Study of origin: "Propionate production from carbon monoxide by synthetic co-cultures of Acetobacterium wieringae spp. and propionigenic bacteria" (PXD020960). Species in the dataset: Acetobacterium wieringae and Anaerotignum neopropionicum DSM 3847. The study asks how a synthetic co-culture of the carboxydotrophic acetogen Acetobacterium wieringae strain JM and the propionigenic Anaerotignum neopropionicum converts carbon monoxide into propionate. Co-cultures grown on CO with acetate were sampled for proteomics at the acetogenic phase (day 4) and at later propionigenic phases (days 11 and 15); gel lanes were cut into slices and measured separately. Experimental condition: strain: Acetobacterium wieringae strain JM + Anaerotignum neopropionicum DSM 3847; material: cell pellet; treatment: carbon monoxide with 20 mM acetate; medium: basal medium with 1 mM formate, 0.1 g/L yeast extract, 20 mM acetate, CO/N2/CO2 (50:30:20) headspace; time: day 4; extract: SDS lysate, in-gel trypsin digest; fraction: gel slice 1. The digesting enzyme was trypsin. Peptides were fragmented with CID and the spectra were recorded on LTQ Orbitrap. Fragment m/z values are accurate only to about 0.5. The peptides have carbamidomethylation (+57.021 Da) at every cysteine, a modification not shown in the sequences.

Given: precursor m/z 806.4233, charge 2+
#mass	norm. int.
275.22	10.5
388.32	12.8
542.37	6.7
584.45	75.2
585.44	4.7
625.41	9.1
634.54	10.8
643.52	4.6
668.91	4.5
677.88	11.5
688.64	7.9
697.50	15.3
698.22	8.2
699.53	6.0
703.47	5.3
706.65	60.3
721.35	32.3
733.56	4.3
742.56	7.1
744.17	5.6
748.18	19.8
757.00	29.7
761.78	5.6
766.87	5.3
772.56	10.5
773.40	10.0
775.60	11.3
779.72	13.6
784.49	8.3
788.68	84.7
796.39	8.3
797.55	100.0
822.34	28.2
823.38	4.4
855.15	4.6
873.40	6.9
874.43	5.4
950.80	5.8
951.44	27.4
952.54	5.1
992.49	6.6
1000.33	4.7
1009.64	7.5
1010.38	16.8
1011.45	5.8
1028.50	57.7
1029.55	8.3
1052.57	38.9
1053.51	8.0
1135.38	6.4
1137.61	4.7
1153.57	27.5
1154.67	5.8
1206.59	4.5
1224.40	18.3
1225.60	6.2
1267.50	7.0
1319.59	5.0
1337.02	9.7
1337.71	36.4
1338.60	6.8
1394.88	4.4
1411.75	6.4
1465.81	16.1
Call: VTGSNTTETHPVIGAK
Est. probability: 0.99
PTMs: none; Formula: C68H114N20O25; Calculated mass: 1610.8264 Da; Precursor mass error: +3.5 ppm; Protein match: Formate dehydrogenase subunit alpha (fdhF, A0A1F2PKE7); Specificity: one end was not made by the enzyme
Annotated peaks:
| m/z | ion |
|---|---|
| 797.55 | precursor-H2O^2 |
| 584.45 | y6 |
| 706.65 | y14^2 |
| 1028.50 | b10 |
| 1052.57 | y10 |
| 1337.71 | b13 |
| 721.35 | y7 |
| 757.00 | y15^2 |
| 822.34 | y8 |
| 1153.57 | y11 |
| 951.44 | y9 |
| 748.18 | y15-H2O^2 |
| 1224.40 | b12 |
| 1010.38 | b10-H2O |
| 1465.81 | b15 |
| 697.50 | y14-H2O^2 |
| 388.32 | y4 |
| 677.88 | y13^2 |
| 634.54 | y12^2 |
| 275.22 | y3 |
| 772.56 | b8-H2O |
| 625.41 | y12-H2O^2 |
| 1029.55 | b10 isotope |
| 1053.51 | y10 isotope |
| 1267.50 | y12 |
| 873.40 | b9-H2O |
| 1338.60 | b13 isotope |
| 542.37 | b6-H2O |
| 1411.75 | y14 |
| 1154.67 | y11 isotope |
| 703.47 | y7-H2O |
| 952.54 | y9 isotope |
| 1319.59 | b13-H2O |
| 585.44 | y6 isotope |
| 643.52 | b7-H2O |
| 1206.59 | b12-H2O |
| 823.38 | y8 isotope |